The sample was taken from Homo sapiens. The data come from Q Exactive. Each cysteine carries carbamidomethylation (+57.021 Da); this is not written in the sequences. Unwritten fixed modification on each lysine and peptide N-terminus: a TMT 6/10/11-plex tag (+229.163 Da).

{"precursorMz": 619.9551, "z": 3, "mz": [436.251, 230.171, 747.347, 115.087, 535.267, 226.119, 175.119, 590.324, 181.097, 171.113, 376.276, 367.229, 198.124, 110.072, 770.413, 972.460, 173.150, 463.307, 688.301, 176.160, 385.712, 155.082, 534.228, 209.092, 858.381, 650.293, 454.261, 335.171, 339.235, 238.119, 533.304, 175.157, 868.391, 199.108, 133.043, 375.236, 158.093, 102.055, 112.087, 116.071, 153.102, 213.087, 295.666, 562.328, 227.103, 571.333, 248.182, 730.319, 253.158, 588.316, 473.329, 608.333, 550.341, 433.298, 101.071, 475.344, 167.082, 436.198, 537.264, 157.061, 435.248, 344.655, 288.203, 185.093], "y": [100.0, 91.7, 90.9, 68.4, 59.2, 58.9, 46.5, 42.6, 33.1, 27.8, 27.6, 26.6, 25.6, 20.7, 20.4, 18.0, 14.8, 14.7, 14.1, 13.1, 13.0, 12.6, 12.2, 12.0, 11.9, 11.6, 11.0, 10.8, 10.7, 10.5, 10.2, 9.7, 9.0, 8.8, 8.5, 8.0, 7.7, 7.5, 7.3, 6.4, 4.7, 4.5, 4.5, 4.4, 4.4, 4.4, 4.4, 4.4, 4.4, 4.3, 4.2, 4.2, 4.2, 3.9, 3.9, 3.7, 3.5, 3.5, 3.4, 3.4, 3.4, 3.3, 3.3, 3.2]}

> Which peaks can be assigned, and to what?
* 175.119 = y1 +R
* 288.203 = y2 +L
* 375.236 = y3 +S
* 535.267 = y4 +C
* 650.293 = y5 +D
* 747.347 = y6 +P
* 972.460 = y8 +PQ
* 367.229 = b1 +H
* 534.228 = b2 +S[Phospho]
* 688.301 = b4 +PG
* 344.655 = b4++
* 158.093 = y1-NH3
* 730.319 = y6-NH3
* 858.381 = y7-NH3
* 436.251 = b2-H3PO4
* 533.304 = b3-H3PO4
* 590.324 = b4-H3PO4
* 295.666 = b4-H3PO4++
* 868.391 = b6-H2O
* 339.235 = a1
* 155.082 = int PG
* 171.113 = int PT-CO
* 181.097 = int PT-H2O
* 185.093 = int PD-CO
* 198.124 = int PQ-CO
* 199.108 = int PT
* 213.087 = int PD
* 226.119 = int PQ
* 101.071 = imm(Q)
* 110.072 = imm(H)
* 112.087 = imm(R-NH3)
* 133.043 = imm(C(cam))
* 230.171 = cleaved tag

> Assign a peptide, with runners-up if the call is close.
* HS[Phospho]PGPTPQPDCSLR [0.98]

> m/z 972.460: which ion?
Peak m/z 972.460 -> y8: the last 8 residues (PQPDCSLR), charge 1+.

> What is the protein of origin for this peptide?
Protein GREB1 (GREB1, Q4ZG55), residues 1192 to 1205.

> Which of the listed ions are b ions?
b1, b2 and b4.

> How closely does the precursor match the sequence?
Error in ppm: -0.5 (calculated m/z 619.9554).